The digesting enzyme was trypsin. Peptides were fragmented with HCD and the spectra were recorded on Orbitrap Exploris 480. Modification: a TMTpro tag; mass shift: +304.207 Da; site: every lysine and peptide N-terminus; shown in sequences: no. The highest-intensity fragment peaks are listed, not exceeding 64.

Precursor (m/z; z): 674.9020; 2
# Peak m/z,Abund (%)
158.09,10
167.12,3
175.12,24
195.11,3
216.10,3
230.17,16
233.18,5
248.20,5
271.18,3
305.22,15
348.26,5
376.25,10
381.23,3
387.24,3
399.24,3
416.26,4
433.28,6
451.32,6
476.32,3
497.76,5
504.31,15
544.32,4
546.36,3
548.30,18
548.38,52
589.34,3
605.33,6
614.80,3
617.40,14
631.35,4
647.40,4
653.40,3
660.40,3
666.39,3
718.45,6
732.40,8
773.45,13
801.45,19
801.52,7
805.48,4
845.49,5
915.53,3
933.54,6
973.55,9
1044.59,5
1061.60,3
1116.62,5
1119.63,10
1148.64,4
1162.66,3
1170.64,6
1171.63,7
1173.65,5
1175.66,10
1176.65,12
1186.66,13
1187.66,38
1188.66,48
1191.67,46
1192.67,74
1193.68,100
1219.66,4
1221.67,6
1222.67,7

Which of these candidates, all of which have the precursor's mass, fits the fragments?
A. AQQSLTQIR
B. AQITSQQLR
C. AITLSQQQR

Answer: B, AQITSQQLR. Match counts for b and y ions: 8 for A, 14 for B and 3 for C.

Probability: 0.99
Marked peaks: 158.09 -> y1-NH3 | 175.12 -> y1 | 271.18 -> y2-NH3 | 305.22 -> tag ion | 348.26 -> a1 | 376.25 -> b1 | 399.24 -> y3-NH3 | 416.26 -> y3 | 476.32 -> a2 | 504.31 -> b2 | 544.32 -> y4 | 617.40 -> b3 | 631.35 -> y5 | 666.39 -> parent-NH3^2 | 718.45 -> b4 | 732.40 -> y6 | 805.48 -> b5 | 845.49 -> y7 | 915.53 -> b6-H2O | 933.54 -> b6 | 973.55 -> y8 | 1061.60 -> b7